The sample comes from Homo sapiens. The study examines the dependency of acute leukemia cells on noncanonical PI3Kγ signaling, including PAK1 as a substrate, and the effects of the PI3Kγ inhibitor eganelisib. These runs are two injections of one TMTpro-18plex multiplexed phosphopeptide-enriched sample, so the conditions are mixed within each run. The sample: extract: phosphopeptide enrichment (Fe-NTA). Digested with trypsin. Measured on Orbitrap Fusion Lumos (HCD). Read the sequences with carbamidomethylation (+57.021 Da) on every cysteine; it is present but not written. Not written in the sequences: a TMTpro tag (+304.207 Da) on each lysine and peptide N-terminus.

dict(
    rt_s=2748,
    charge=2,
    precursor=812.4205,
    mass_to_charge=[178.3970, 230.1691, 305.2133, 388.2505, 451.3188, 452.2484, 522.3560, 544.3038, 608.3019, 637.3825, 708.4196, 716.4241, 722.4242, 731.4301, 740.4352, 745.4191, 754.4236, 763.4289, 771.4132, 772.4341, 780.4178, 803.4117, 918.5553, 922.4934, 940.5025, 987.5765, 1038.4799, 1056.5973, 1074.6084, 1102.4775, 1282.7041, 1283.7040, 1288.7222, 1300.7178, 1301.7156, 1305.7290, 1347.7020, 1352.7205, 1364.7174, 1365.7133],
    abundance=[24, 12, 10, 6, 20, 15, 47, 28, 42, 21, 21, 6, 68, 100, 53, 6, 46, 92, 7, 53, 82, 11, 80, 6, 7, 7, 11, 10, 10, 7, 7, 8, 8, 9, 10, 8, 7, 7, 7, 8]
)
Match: M[Oxidation]SS[Phospho]PLADAK (confidence 90%); else M[Oxidation]S[Phospho]SPLADAK (confidence 5%)
PTMs: oxidation on M1 and phosphorylation on S3
Molecular formula: C54[13C]14H117N12[15N]4O24PS
Backbone bonds with an ion: 6 of 8
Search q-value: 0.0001
Source protein: Nuclear pore complex protein Nup153 (NUP153, P49790)
Protein positions: 318-326
Neutral mass: 1622.826 Da
Fragment ions under the best match:
451.3188  y1
522.3560  y2
637.3825  y3
708.4196  y4
918.5553  y6
452.2484  b1
1102.4775  b7
987.5765  y7-H3PO4
1074.6084  y8-H3PO4
608.3019  b3-H3PO4
1038.4799  b7-CH4SO
763.4289  p-H3PO4^2
780.4178  p-CH4SO^2
803.4117  p-H2O^2
305.2133  cleaved tag